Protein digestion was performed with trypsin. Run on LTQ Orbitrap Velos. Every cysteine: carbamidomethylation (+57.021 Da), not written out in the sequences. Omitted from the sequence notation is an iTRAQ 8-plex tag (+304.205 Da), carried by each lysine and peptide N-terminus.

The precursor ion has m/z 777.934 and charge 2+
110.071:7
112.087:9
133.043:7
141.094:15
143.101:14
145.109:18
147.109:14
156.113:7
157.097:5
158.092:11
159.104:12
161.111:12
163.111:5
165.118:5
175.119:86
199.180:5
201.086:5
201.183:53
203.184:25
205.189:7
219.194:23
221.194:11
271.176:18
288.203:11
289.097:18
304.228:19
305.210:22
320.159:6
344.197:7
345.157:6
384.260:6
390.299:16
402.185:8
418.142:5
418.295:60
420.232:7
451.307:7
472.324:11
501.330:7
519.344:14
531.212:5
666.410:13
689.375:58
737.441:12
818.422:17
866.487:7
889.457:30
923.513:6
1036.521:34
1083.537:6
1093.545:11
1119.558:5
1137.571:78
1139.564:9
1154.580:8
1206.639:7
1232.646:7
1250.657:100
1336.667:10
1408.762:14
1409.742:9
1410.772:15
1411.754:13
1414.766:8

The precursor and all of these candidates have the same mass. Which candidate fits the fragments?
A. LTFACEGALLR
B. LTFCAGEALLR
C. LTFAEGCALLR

Result: C, LTFAEGCALLR. b and y ions that find a matching peak: 13 for A, 11 for B and 16 for C.

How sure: 99%
Identified fragments: 112.087 [R-NH3 immonium], 133.043 [C(cam) immonium], 158.092 [y1-NH3], 175.119 [y1], 201.086 [int AE], 271.176 [y2-NH3], 288.203 [y2], 289.097 [int GCA], 305.210 [intact tag], 320.159 [int TFA], 345.157 [int CAL], 384.260 [y3-NH3], 390.299 [a1], 418.142 [int AEGC], 418.295 [b1], 472.324 [y4], 501.330 [b2-H2O], 519.344 [b2], 666.410 [b3], 689.375 [y6], 737.441 [b4], 818.422 [y7], 866.487 [b5], 889.457 [y8], 923.513 [b6], 1036.521 [y9], 1083.537 [b7], 1119.558 [y10-H2O], 1137.571 [y10], 1154.580 [b8]